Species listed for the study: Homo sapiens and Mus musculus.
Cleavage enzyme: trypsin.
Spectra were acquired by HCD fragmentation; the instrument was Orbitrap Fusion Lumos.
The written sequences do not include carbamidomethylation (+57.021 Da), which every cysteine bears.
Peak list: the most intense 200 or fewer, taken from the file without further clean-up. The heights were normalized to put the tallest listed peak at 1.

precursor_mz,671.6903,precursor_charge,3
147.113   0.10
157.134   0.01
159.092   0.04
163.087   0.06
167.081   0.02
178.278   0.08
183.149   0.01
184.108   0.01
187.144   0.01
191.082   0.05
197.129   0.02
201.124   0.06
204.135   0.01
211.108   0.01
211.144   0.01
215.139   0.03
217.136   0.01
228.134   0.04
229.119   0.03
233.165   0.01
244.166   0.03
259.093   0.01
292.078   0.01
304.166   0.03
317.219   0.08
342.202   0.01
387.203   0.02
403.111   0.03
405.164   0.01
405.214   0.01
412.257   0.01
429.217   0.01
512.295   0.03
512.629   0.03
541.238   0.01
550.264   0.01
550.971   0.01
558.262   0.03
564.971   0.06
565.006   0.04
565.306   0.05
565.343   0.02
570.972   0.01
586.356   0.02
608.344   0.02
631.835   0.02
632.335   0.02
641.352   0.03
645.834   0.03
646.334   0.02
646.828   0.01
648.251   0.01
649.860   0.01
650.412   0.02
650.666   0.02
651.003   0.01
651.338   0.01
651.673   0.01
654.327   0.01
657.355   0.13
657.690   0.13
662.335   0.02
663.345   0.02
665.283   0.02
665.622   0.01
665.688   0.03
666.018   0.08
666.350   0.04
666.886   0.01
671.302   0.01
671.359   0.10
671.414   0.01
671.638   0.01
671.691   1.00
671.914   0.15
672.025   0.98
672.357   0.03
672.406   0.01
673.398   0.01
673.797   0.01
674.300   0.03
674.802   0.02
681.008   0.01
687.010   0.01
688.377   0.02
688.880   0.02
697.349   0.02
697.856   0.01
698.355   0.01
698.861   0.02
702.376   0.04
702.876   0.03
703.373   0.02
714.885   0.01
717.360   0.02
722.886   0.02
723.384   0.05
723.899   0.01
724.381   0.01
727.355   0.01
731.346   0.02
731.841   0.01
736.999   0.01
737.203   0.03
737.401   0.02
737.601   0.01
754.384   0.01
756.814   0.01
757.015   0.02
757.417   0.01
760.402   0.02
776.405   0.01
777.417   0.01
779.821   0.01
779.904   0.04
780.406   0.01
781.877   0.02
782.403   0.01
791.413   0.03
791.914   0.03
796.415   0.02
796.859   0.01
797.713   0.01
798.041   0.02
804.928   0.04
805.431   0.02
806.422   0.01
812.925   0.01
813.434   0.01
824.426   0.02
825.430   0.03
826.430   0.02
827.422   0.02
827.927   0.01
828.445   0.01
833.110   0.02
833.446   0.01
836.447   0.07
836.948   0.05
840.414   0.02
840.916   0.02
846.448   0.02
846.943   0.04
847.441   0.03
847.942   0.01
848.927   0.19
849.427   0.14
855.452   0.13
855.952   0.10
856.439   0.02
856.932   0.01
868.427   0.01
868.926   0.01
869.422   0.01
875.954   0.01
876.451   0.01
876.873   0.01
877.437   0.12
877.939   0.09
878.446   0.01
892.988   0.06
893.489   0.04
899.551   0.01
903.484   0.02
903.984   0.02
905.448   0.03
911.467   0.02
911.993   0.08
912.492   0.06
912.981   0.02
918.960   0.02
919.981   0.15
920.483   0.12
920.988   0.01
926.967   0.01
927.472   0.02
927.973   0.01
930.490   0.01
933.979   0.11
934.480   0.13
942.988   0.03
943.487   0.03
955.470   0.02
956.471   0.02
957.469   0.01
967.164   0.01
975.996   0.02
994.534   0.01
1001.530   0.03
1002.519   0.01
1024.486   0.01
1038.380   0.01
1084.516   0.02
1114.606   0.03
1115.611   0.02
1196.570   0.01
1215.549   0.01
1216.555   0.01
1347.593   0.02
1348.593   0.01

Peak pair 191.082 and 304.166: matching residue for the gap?
The separation is 113.084, consistent with leucine or isoleucine (L/I) at residue mass 113.084.

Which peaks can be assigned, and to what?
147.113  y1 +K
317.219  y3 +GL
649.860  y12^2
804.928  y14^2 +YF
855.452  y15^2 +T
911.993  y16^2 +L
191.082  b1 +(+43.01)-F
304.166  b2 +L
405.214  b3 +T
869.422  b7
791.413  b13^2
848.927  b14^2 +D
877.437  b15^2 +G
933.979  b16^2 +L
641.352  y12-NH3^2
714.885  y13-NH3^2
796.415  y14-NH3^2
846.448  y15-H2O^2
846.943  y15-NH3^2
903.484  y16-NH3^2
387.203  b3-H2O
550.264  b4-H2O
782.403  b13-H2O^2
840.414  b14-NH3^2
868.427  b15-H2O^2
163.087  a1
665.688  precursor-H2O^3
666.018  precursor-NH3^3
671.691  precursor^3
666.350  precursor-NH3^3 iso1
672.025  precursor^3 iso1
672.357  precursor^3 iso2
791.914  b13^2 iso1
805.431  y14^2 iso1
840.916  b14-NH3^2 iso1
847.441  y15-NH3^2 iso1
847.942  y15-NH3^2 iso2
849.427  b14^2 iso1
855.952  y15^2 iso1
868.926  b15-H2O^2 iso1
877.939  b15^2 iso1
878.446  b15^2 iso2
903.984  y16-NH3^2 iso1
912.492  y16^2 iso1
934.480  b16^2 iso1

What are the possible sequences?
(+43.01)-FLTYFPGRRISAEDGLK
Confidence: 90%
Alternatives: none in contention

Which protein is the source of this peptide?
Cyclin-dependent kinase 11A (CDK11A, Q9UQ88, Homo sapiens), residues 691 to 707 (other genes whose proteins hold it: 1).

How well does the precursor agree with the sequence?
Calc. m/z 671.6899, error +0.6 ppm.

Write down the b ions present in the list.
b1, b2, b3, b7, b13, b14, b15 and b16.